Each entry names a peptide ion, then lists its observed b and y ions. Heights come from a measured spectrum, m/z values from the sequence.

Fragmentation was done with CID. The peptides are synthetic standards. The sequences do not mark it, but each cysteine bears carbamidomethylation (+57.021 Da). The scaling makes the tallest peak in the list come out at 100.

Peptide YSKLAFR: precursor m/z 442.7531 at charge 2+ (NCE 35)
175.119 6 y1
251.103 11 b2
317.705 68 y5++
322.187 11 y2
361.221 47 y6++
379.198 10 b3
393.224 59 y3
492.282 21 b4
506.309 100 y4
563.319 4 b5
634.404 42 y5
710.387 4 b6
721.436 17 y6

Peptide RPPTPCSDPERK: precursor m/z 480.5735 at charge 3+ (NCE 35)
152.111 2 y2++
254.161 10 b2
265.158 100 y4++
275.161 4 b5++
303.214 19 y2
322.672 4 y5++
351.214 1 b3
355.176 9 b6++
366.188 5 y6++
398.692 6 b7++
432.257 11 y3
452.262 56 b4
456.206 13 b8++
494.729 28 y8++
504.732 3 b9++
529.309 61 y4
569.253 10 b10++
593.780 2 y10++
642.306 20 y11++
644.336 10 y5
647.304 8 b11++
709.345 7 b6
731.368 22 y6
796.377 3 b7
891.399 3 y7
911.404 47 b8
988.452 2 y8
1137.499 2 b10

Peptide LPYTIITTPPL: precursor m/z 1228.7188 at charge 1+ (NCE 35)
427.255 3 y4
475.255 11 b4
588.339 37 b5
641.387 18 y6
701.423 45 b6
754.471 76 y7
802.471 11 b7
855.519 5 y8
903.519 100 b8
1000.571 5 b9

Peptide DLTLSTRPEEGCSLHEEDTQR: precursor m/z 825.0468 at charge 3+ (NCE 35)
260.130 4 y4++
303.178 8 y2
330.166 17 b3
389.172 12 y6++
404.225 62 y3
442.745 12 b8++
443.250 12 b4
457.702 38 y7++
507.267 17 b9++
514.244 17 y8++
519.252 29 y4
530.282 21 b5
557.760 21 y9++
571.788 8 b10++
600.299 21 b11++
631.330 8 b6
637.775 25 y10++
648.295 33 y5
666.286 46 y11++
680.314 17 b12++
723.830 25 b13++
730.807 25 y12++
777.337 92 y6
780.372 50 b14++
787.431 58 b7
795.328 25 y13++
843.855 8 y14++
848.902 17 b15++
884.484 17 b8
913.423 33 b16++
914.396 100 y7
921.905 25 y15++
972.429 46 y16++
977.944 12 b17++
1013.526 29 b9
1015.945 46 y17++
1027.480 25 y8
1035.458 88 b18++
1072.487 58 y18++
1085.981 8 b19++
1114.512 38 y9
1123.011 50 y19++
1142.569 21 b10
1150.011 17 b20++
1179.553 12 y20++
1199.590 8 b11
1359.621 8 b12
1446.653 12 b13
1559.737 25 b14

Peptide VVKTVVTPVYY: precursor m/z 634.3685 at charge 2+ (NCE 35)
182.081 4 y1
199.144 4 b2
327.239 5 b3
345.145 60 y2
412.766 2 b8++
428.287 31 b4
444.213 2 y3
462.300 12 b9++
527.355 21 b5
535.300 31 y9++
541.266 93 y4
543.832 72 b10++
584.834 1 y10++
626.424 67 b6
642.313 100 y5
727.471 80 b7
741.382 14 y6
824.524 2 b8
840.450 3 y7
923.592 85 b9
941.498 24 y8
1069.593 20 y9
1086.656 27 b10

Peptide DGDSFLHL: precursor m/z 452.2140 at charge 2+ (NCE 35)
132.102 5 y1
173.056 23 b2
269.161 39 y2
288.083 47 b3
308.676 3 y5++
366.190 6 y6++
375.115 29 b4
382.245 75 y3
386.667 12 b7++
394.701 2 y7++
522.183 16 b5
529.313 66 y4
616.345 100 y5
635.267 11 b6
731.372 38 y6
772.326 18 b7
788.394 2 y7

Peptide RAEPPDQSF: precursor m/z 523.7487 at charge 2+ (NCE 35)
166.086 10 y1
228.146 4 b2
253.118 22 y2
357.188 65 b3
381.177 4 y3
397.693 5 b7++
441.209 100 b8++
454.241 4 b4
496.204 4 y4
593.257 2 y5
666.321 7 b6
690.309 57 y6
794.379 33 b7
819.352 2 y7
881.411 20 b8

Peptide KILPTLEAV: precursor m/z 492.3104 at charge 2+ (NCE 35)
189.123 11 y2
242.186 3 b2
318.166 4 y3
355.270 87 b3
398.252 7 b7++
431.250 2 y4
433.771 48 b8++
452.323 1 b4
532.298 1 y5
553.371 2 b5
629.350 100 y6
666.455 11 b6
742.435 5 y7
795.497 26 b7
866.535 27 b8

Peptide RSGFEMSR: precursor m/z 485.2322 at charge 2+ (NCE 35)
175.119 38 y1
224.619 4 b4++
244.140 25 b2
262.151 9 y2
289.140 4 b5++
301.162 7 b3
335.155 5 y5++
354.660 8 b6++
363.666 10 y6++
393.191 84 y3
398.176 11 b7++
407.182 20 y7++
448.230 42 b4
522.234 15 y4
577.273 100 b5
669.302 12 y5
708.313 44 b6
726.324 43 y6
795.345 63 b7
813.356 64 y7

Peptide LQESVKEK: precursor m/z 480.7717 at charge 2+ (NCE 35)
147.113 3 y1
242.150 35 b2
276.155 4 y2
371.193 9 b3
404.250 5 y3
424.230 23 y7++
458.225 4 b4
503.319 5 y4
557.293 3 b5
590.351 24 y5
685.388 1 b6
719.393 100 y6
814.430 6 b7
847.452 8 y7